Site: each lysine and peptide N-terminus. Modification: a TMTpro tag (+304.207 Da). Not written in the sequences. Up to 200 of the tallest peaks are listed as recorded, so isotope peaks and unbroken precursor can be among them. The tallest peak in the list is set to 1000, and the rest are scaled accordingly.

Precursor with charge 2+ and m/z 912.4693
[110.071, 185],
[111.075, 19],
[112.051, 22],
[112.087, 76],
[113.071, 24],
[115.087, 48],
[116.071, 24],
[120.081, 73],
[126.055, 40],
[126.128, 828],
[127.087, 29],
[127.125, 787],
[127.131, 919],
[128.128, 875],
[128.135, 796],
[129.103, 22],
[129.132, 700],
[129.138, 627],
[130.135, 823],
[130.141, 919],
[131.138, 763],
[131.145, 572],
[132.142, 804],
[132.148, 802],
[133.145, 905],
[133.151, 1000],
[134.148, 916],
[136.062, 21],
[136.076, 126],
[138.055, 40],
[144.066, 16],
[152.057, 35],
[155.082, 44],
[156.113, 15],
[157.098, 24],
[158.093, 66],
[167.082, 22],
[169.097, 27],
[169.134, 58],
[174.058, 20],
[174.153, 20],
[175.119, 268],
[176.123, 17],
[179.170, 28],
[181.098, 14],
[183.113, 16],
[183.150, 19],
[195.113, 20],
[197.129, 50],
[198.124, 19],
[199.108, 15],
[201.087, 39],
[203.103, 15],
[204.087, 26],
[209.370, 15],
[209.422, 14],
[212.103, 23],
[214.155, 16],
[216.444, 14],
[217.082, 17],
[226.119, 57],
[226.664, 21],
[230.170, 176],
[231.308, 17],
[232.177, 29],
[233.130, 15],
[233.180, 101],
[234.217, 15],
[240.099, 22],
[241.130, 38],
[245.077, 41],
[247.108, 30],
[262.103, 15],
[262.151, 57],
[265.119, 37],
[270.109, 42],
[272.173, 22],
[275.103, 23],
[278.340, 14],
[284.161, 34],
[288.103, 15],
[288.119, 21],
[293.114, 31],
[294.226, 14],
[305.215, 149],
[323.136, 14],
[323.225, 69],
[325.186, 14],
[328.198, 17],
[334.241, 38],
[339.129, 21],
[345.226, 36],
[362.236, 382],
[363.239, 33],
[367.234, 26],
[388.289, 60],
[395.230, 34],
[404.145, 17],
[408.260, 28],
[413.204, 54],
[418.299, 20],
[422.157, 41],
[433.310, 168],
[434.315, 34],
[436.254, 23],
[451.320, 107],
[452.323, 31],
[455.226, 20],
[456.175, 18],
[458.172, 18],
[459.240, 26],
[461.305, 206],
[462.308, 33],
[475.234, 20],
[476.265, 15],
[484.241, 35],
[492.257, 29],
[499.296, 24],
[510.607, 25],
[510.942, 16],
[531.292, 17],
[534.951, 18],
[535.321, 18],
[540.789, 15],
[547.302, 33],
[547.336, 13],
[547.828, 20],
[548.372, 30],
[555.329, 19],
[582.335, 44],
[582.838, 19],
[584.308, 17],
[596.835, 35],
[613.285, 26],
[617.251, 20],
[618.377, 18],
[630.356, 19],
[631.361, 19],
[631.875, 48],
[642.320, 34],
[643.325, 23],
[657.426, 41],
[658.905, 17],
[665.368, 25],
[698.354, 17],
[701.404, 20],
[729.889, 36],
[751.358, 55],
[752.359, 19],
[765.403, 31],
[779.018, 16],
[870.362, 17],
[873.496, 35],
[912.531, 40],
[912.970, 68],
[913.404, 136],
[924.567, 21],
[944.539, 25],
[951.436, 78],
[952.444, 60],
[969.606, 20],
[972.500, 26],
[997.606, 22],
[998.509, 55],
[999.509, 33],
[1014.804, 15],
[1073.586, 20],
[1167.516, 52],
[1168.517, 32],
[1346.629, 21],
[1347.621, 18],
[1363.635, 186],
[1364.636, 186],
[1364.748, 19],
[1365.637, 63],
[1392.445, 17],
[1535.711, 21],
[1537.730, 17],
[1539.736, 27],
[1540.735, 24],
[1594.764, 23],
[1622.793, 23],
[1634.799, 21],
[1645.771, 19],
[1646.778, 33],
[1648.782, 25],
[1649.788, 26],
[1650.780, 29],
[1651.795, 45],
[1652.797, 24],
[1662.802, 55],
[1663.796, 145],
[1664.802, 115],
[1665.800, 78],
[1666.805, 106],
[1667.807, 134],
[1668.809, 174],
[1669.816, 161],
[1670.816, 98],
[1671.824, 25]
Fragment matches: y1 (175.119) | y3 (345.226) | y4 (476.265) | y5 (547.302) | y7 (751.358) | y9 (951.436) | y11 (1167.516) | y13 (1363.635) | b1 (362.236) | b2 (461.305) | b4 (657.426) | b6 (873.496) | b7 (944.539) | b8 (1073.586) | y1-NH3 (158.093) | y3-NH3 (328.198) | y4-NH3 (459.240) | a1 (334.241) | a2 (433.310) | int. SEA-H2O (270.109) | int. PVS (284.161) | int. SEA (288.119) | int. PVSE (413.204) | int. PVSEA (484.241) | int. PVSEAE (613.285) | imm(R-NH3) (112.087) | tag ion (305.215) | reporter ion (126.128) | reporter ion (127.125) | reporter ion (127.131) | reporter ion (128.128) | reporter ion (128.135) | reporter ion (129.132) | reporter ion (129.138) | reporter ion (130.135) | reporter ion (130.141) | reporter ion (131.138) | reporter ion (131.145) | reporter ion (132.142) | reporter ion (132.148) | reporter ion (133.145) | reporter ion (133.151) | reporter ion (134.148) | y1 13C (176.123) | b1 13C (363.239) | a2 13C (434.315) | b2 13C (462.308) | y7 13C (752.359) | y9 13C (952.444) | y11 13C (1168.517) | y13 13C (1364.636) | y13 13C2 (1365.637)
Assignment: GVPVSEAECTAMGLR
ID confidence: 99%
Mods: only the fixed ones
Intensity explained: 75%
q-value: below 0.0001
Order taken from the database: P3-V4, S5-E6, C9-T10, G13-L14

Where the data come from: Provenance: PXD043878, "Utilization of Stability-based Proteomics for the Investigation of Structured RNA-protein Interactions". The specimen is from Homo sapiens. Recorded for this sample: strain: LNCaP; material: nuclear lysate. Protease used: trypsin. Instrument used: Orbitrap Exploris 480. Fragmentation used: HCD.